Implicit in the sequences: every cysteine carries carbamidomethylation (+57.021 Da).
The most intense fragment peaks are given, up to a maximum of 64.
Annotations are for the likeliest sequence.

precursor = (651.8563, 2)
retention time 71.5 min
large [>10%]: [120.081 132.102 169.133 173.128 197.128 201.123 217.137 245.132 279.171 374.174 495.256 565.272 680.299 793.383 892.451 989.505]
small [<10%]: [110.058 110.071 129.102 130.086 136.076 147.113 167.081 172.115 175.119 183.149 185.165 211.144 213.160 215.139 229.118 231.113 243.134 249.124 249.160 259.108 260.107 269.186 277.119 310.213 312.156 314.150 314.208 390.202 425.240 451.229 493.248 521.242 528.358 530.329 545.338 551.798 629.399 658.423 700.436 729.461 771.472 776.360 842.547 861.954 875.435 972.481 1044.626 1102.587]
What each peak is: {"175.119": "y1 +R", "451.229": "y3 +FE", "565.272": "y4 +N", "680.299": "y5 +D", "793.383": "y6 +L", "892.451": "y7 +V", "989.505": "y8 +P", "495.256": "y8 2+", "1102.587": "y9 +L", "551.798": "y9 2+", "201.123": "b2 +SL", "314.208": "b3 +L", "776.360": "y6-NH3", "972.481": "y8-NH3", "173.128": "a2", "169.133": "int. PV-CO", "183.149": "int. LP-CO", "185.165": "int. VL-CO", "197.128": "int. PV", "211.144": "int. LP", "213.160": "int. VL", "229.118": "int. LD", "249.124": "int. FE-CO", "259.108": "int. FE-H2O", "277.119": "int. FE", "310.213": "int. LPV", "425.240": "int. PVLD", "120.081": "imm(F)"}
ID: SLLPVLDNFER
Probability correct: 99%
Other possibilities: none
Elemental formula: C59H95N15O18
Error: +0.1 ppm
Matched intensity: 70%
Cleavages seen: 8 of 10
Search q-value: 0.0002
From protein: Protein GrpE (grpE, A0A857DHN0)
Precursor neutral mass: 1301.698 Da
Termini: one end was not made by the enzyme

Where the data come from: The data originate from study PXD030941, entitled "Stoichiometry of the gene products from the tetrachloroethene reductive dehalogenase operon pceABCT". The sample derives from Dehalobacter restrictus. enzyme=trypsin. Measured on Orbitrap Exploris 480 (HCD).